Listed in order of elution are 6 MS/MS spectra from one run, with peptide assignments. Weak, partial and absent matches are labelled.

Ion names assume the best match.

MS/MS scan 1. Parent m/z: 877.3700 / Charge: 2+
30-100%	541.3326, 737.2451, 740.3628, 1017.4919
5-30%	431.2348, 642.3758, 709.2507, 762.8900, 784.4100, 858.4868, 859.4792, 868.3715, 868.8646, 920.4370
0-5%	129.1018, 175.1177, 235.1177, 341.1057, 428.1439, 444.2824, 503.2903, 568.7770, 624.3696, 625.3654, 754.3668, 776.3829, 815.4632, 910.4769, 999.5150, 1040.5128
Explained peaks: [(175.1177, "y1"), (235.1177, "internal-HP"), (341.1057, "b3"), (428.1439, "b4"), (503.2903, "y4"), (568.7770, "y11-H2O++"), (709.2507, "a7"), (737.2451, "b7"), (776.3829, "y7"), (868.3715, "precursor-H2O++"), (868.8646, "precursor-NH3++"), (920.4370, "y9"), (1017.4919, "y10")]
ID: EN[-17.0265]NSGDHPGSGSELNTR
Confidence in the match: long shot, 20%
Close rivals: ENN[-17.0265]SGDHPGSGSELNTR - long shot, 20%

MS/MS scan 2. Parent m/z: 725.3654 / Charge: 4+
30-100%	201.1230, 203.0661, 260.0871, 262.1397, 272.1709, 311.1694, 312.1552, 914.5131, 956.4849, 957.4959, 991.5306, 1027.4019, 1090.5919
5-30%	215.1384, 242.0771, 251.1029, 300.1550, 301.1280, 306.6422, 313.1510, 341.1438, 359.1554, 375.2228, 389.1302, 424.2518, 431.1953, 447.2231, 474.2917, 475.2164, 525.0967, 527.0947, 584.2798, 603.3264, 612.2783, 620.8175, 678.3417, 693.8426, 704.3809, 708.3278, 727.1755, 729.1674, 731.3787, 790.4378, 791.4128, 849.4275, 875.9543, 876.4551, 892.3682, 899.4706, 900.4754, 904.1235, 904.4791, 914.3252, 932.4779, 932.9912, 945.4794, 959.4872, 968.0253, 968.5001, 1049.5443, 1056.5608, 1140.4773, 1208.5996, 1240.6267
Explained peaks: [(262.1397, "y2"), (375.2228, "y3"), (474.2917, "y4"), (603.3264, "y5"), (704.3809, "y6"), (875.9543, "y16++"), (876.4551, "y16++ 13C"), (914.5131, "y8"), (932.4779, "y17++"), (959.4872, "y18-NH3++"), (968.0253, "y18++"), (1049.5443, "y19++")]
ID: TSPVDYHYAIGDLNHGDKPITEVIDK selected as M+1
Confidence in the match: very likely, 90%
Monoisotopic mass: 2896.4243 Da
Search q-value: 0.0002

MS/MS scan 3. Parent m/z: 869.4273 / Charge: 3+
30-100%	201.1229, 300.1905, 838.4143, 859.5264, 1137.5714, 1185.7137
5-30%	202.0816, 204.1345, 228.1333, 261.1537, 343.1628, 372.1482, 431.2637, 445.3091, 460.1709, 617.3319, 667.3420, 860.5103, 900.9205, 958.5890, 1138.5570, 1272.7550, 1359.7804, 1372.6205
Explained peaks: [(201.1229, "b2"), (204.1345, "y2"), (300.1905, "b3"), (431.2637, "y4"), (900.9205, "y16++"), (1137.5714, "y10")]
ID: SIVYNNIEGSDFKPYM[+15.9949]DALNIGK selected as M+2
Confidence in the match: very likely, 85%
Monoisotopic mass: 2603.2578 Da
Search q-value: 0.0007

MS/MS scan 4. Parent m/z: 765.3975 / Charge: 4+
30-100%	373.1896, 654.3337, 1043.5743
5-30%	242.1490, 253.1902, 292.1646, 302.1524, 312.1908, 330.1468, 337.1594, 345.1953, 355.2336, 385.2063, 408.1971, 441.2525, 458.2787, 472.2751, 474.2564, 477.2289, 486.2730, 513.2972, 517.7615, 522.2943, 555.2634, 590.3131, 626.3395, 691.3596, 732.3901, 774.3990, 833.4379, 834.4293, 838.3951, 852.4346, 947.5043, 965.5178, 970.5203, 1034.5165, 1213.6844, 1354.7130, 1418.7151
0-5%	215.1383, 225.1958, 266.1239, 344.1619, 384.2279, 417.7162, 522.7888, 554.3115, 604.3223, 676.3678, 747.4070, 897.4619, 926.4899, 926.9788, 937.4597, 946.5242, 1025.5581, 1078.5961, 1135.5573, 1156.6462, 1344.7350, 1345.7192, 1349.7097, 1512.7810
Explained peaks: [(266.1239, "b3"), (312.1908, "internal-PTL"), (337.1594, "b4"), (344.1619, "internal-PVM[+15.9949]"), (385.2063, "internal-LEAA"), (408.1971, "b5"), (417.7162, "b9-H2O++"), (474.2564, "b10-H2O++"), (477.2289, "y4"), (517.7615, "y9++"), (555.2634, "b6"), (590.3131, "y5"), (604.3223, "b12++"), (626.3395, "a7"), (654.3337, "b7"), (691.3596, "y6"), (774.3990, "y7-CH4SO"), (834.4293, "b9-H2O"), (838.3951, "y7"), (852.4346, "b9"), (937.4597, "y8"), (947.5043, "b10-H2O"), (965.5178, "b10"), (970.5203, "y9-CH4SO"), (1034.5165, "y9"), (1078.5961, "b11"), (1135.5573, "y10"), (1349.7097, "b14"), (1354.7130, "y13-CH4SO"), (1418.7151, "y13"), (1512.7810, "b15")]
ID: GAHAAFVPTLLEAAYKPSVTPVM[+15.9949]TISQDK
Confidence in the match: very likely, 90%
Monoisotopic mass: 3057.5845 Da
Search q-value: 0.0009

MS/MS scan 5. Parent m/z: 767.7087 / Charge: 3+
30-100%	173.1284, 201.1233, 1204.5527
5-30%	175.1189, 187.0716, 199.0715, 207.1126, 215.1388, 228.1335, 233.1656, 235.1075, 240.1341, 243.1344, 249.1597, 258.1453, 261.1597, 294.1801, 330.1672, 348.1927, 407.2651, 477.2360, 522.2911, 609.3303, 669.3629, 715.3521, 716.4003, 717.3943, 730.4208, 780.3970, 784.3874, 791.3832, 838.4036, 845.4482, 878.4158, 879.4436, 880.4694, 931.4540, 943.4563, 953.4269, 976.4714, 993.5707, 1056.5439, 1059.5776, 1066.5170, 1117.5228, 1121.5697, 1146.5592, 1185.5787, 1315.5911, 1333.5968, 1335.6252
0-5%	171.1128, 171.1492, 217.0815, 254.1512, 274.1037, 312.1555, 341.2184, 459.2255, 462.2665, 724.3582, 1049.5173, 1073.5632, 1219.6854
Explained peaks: [(175.1189, "y1"), (462.2665, "y4"), (609.3303, "y5"), (715.3521, "b6"), (724.3582, "y6"), (838.4036, "y7"), (878.4158, "b7"), (953.4269, "y8"), (976.4714, "y16-NH3++"), (1066.5170, "y9")]
ID: FPSHFVYIDQLDNDFSSLR selected as M+1
Confidence in the match: very likely, 90%
Monoisotopic mass: 2299.0909 Da
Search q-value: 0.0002

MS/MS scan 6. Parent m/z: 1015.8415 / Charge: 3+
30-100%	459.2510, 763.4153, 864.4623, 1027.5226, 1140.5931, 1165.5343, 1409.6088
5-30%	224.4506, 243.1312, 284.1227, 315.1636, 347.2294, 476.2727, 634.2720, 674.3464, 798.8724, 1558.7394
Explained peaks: [(243.1312, "internal-LE"), (315.1636, "b3"), (347.2294, "y3"), (476.2727, "y4"), (763.4153, "y7"), (864.4623, "y8"), (1027.5226, "y9"), (1140.5931, "y10"), (1558.7394, "y14")]
ID: SVQPLELDFTLLESDSELYTSSLESLK selected as M+2
Confidence in the match: likely, 80%
Close rivals: SVQ[+0.9840]PLELDFTLLESDSELYTSSLESLK selected as M+1 - long shot, 5%

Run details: The sample was sourced from Saccharomyces cerevisiae. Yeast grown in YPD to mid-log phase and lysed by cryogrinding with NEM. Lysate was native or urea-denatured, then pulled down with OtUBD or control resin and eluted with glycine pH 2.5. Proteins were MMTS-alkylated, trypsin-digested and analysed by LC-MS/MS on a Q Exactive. Conditions of this sample: material: whole cell lysate, affinity pulldown eluate; medium: YPD; time: mid-exponential phase. Peptides were generated by digestion with trypsin. Source instrument: Q Exactive.